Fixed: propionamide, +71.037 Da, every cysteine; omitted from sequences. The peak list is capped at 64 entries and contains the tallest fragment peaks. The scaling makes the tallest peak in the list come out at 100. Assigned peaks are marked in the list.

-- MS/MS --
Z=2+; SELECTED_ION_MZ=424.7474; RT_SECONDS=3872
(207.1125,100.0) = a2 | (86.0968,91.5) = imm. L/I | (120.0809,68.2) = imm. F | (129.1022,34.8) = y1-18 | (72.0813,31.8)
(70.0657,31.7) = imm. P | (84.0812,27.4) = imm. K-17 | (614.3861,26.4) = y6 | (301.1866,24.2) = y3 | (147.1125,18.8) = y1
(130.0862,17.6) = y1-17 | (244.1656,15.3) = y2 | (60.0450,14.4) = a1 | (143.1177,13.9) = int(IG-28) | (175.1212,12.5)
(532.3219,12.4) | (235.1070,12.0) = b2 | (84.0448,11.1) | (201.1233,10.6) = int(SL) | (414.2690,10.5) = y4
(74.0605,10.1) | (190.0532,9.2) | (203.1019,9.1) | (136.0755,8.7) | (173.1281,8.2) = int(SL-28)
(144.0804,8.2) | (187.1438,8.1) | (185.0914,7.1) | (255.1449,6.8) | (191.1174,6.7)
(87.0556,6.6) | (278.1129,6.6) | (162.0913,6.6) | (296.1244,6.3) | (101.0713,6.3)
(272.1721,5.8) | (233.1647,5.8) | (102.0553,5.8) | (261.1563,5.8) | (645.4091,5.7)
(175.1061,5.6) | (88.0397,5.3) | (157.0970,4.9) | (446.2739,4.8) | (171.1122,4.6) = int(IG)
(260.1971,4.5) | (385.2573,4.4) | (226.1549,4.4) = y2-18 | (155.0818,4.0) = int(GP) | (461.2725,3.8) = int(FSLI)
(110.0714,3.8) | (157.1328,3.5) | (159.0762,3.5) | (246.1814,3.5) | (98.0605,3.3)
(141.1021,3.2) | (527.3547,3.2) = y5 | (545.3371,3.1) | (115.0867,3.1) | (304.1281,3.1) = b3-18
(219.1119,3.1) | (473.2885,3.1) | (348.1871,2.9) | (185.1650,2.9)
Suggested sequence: SFSLIGPK
ID confidence: high
Monoisotopic mass: 847.4804 Da | Matched intensity: 67% | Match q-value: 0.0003 | Protein: Ycf39 (ycf39, A0A891ZQF7) | Position in protein: 199-206 | Neutral mass: 847.480 Da

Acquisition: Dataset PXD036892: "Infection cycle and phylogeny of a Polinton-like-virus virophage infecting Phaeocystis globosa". Sample conditions: method: Q Exactive HF. Protease used: trypsin. Precursors were fragmented using HCD.